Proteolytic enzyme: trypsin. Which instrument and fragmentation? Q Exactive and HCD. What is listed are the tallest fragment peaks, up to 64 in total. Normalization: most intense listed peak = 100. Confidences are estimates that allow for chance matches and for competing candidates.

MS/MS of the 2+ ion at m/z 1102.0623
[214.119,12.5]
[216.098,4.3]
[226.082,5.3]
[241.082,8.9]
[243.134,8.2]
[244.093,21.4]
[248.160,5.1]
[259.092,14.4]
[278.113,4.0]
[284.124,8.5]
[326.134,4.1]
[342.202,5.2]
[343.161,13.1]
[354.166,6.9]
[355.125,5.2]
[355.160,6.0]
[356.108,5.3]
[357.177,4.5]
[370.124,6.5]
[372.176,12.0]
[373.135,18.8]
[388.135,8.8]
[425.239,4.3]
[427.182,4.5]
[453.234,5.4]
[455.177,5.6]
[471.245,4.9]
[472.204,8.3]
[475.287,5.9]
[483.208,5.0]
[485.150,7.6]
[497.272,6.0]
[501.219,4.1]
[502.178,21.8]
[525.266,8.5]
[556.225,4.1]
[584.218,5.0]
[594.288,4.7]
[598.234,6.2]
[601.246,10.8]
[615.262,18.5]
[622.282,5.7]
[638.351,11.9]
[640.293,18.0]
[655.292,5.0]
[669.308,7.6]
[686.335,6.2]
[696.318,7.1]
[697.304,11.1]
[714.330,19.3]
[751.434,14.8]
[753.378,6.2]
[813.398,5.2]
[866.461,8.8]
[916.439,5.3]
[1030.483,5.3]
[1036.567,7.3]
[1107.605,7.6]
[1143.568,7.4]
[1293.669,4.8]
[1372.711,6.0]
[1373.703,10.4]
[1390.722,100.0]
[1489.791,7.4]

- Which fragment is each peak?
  [(214.119, "b2"), (216.098, "int. NE-CO"), (226.082, "int. NE-H2O"), (241.082, "int. EE-H2O"), (243.134, "int. EL"), (244.093, "int. NE"), (248.160, "y2"), (259.092, "int. EE"), (278.113, "int. YN"), (284.124, "int. PGE"), (326.134, "b3-NH3"), (342.202, "int. ELV"), (343.161, "b3"), (354.166, "int. EEL-H2O"), (355.125, "int. NEE-H2O"), (355.160, "int. PGEA"), (357.177, "int. AGID"), (370.124, "int. EEE-H2O"), (372.176, "int. EEL"), (373.135, "int. NEE"), (388.135, "int. EEE"), (455.177, "b4-NH3"), (471.245, "int. EELV"), (472.204, "b4"), (475.287, "y4"), (501.219, "int. EEEL"), (502.178, "int. NEEE"), (525.266, "int. PGEAGI"), (584.218, "b5-NH3"), (601.246, "b5"), (638.351, "y5"), (686.335, "a6"), (696.318, "b6-H2O"), (697.304, "b6-NH3"), (714.330, "b6"), (751.434, "y6"), (813.398, "b7"), (866.461, "y7"), (1036.567, "y9"), (1107.605, "y10"), (1293.669, "y12"), (1372.711, "y13-H2O"), (1373.703, "y13-NH3"), (1390.722, "y13"), (1489.791, "y14")]

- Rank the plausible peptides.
  VNEEELVPGEAGIDIYNLTK
Est. probability: 99%

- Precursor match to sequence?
  Theoretical m/z 1102.0601; mass error +2.0 ppm.

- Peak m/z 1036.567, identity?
  The ion y9 gives the peak at m/z 1036.567; it corresponds to the last 9 residues (GIDIYNLTK), charge 1+.